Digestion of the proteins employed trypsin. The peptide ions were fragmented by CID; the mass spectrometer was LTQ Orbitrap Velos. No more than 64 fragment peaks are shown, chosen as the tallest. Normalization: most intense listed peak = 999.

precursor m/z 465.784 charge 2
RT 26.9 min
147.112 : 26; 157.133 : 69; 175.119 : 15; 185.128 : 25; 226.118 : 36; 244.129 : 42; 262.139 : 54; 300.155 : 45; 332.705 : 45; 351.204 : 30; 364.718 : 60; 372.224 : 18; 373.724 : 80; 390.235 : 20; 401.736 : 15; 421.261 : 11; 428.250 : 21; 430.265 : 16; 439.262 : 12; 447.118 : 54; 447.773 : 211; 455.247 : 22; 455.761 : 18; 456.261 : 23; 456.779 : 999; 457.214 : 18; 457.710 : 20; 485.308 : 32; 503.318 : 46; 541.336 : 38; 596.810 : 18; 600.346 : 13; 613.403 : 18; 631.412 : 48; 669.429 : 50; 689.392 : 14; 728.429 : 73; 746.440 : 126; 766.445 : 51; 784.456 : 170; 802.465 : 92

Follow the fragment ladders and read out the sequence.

The 2+ precursor ion, m/z 465.784, has neutral mass 929.553 Da.

y fragments, read from the C-terminus, starting with one water and one proton (19.018):
y1 147.112: +128.094 = K
y2 262.139: +115.027 = D
y3 390.235: +128.096 = K
y4 503.318: +113.083 = L/I
y5 631.412: +128.094 = K
y6 746.440: +115.028 = D
Spacing between the final y ion and MH+: 184.12 = possibly A + L/I (order not shown)

b ions, from the N-terminus, starting at a proton (1.007):
b2 185.128: +184.121 = possibly A + L/I (order not shown)
b3 300.155: +115.027 = D
b4 428.250: +128.095 = K
b5 541.336: +113.086 = L/I
b6 669.429: +128.093 = K
b7 784.456: +115.027 = D
Delta mass, final b ion to full peptide (MH+ minus water): 128.09 = K

What the steps support is {184.121}DKLKDK; they leave the rest open. L is written for L/I.

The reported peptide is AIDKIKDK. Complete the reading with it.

Gap 184.121 -> AI (184.121)
Whole peptide: calculated 929.555 Da, measured 929.553.

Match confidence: firm
Assigned peaks:
mz,ion
147.112,y1
262.139,y2
390.235,y3
503.318,y4
631.412,y5
746.440,y6
373.724,y6(2+)
430.265,y7(2+)
185.128,b2
300.155,b3
428.250,b4
541.336,b5
669.429,b6
784.456,b7
244.129,y2-18
372.224,y3-18
485.308,y4-18
613.403,y5-18
728.429,y6-18
364.718,y6-18(2+)
421.261,y7-18(2+)
766.445,b7-18
157.133,a2
456.779,p-18(2+)